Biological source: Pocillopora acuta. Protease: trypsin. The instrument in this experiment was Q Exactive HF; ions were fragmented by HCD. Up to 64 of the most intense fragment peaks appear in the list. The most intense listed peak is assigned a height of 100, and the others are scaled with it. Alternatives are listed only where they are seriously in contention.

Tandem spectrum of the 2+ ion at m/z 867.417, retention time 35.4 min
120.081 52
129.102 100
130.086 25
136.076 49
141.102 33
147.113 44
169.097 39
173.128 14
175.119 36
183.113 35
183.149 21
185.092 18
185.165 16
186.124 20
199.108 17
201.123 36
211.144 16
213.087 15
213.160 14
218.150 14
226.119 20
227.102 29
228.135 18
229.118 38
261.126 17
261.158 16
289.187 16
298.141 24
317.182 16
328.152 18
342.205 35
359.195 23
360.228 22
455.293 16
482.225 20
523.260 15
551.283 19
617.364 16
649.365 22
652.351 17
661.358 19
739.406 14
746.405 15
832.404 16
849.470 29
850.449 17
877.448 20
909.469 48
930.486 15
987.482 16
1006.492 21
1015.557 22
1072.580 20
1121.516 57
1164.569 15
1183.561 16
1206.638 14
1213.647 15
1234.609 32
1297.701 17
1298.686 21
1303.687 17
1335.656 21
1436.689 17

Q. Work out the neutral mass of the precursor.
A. With 1.00728 as the proton mass, (m/z − 1.00728) × 2 = 1732.819 Da.

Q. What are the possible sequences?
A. APETTIDEMESAVAAAK
Certainty: confident, 99%

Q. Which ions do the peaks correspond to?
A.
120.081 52 ?
129.102 100 y1-H2O
130.086 25 y1-NH3
136.076 49 ?
141.102 33 a2
147.113 44 y1
169.097 39 b2
173.128 14 ?
175.119 36 ?
183.113 35 ?
183.149 21 ?
185.092 18 ?
185.165 16 ?
186.124 20 ?
199.108 17 ?
201.123 36 y2-NH3
211.144 16 ?
213.087 15 ?
213.160 14 ?
218.150 14 y2
226.119 20 ?
227.102 29 ?
228.135 18 ?
229.118 38 ?
261.126 17 ?
261.158 16 ?
289.187 16 y3
298.141 24 b3
317.182 16 ?
328.152 18 internal-PET
342.205 35 ?
359.195 23 ?
360.228 22 y4
455.293 16 ?
482.225 20 b5-H2O
523.260 15 ?
551.283 19 ?
617.364 16 y7
649.365 22 ?
652.351 17 ?
661.358 19 ?
739.406 14 ?
746.405 15 y8
832.404 16 ?
849.470 29 ?
850.449 17 ?
877.448 20 y9
909.469 48 ?
930.486 15 ?
987.482 16 ?
1006.492 21 y10
1015.557 22 ?
1072.580 20 ?
1121.516 57 y11
1164.569 15 ?
1183.561 16 ?
1206.638 14 ?
1213.647 15 ?
1234.609 32 y12
1297.701 17 ?
1298.686 21 ?
1303.687 17 ?
1335.656 21 y13
1436.689 17 y14